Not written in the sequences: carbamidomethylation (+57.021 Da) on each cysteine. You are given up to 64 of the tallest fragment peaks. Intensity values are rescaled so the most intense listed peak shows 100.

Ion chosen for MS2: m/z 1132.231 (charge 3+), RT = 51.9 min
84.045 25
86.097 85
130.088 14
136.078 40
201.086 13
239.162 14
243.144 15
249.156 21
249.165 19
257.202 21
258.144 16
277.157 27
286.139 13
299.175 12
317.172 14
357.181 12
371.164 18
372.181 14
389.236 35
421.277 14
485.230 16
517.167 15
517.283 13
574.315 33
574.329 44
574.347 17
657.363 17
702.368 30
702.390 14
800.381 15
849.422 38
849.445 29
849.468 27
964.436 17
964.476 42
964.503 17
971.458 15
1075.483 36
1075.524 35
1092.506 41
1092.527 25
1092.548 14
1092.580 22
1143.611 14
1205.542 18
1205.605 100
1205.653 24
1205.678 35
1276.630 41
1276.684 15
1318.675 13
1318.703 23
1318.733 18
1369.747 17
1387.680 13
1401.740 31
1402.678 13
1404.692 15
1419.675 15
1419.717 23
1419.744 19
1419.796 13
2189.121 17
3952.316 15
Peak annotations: {"y3 +LEK": 389.236, "y5 +GQ": 574.315, "y6 +Q": 702.368, "y7 +F": 849.445, "y8 +D": 964.476, "y9 +Q": 1092.527, "y11 +AL": 1276.630, "y12 +Q": 1404.692, "b2 +LY": 277.157, "b9++": 517.283, "b11 +GD": 1205.605, "b12 +I": 1318.703, "b13 +T": 1419.744, "y1-NH3": 130.088, "y2-H2O": 258.144, "y9-NH3": 1075.524, "y12-NH3": 1387.680, "b13-H2O": 1401.740, "b25-NH3++": 1402.678, "a2": 249.156, "EA internal": 201.086, "GDI internal": 286.139, "immonium E-H2O": 84.045, "immonium L/I": 86.097, "immonium Y": 136.078}
Proposed peptide: LYTESLIGRGDITLEEAEQALQDFQGQLEK - 0.90
Mods: none
Share of listed intensity explained: 50%
Backbone bonds with an ion: 13 of 29
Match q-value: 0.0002
Measured neutral mass: 3393.671 Da

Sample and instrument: The sample comes from Streptomyces globisporus. Digestion protease: trypsin. The mass spectrometer was TripleTOF 5600.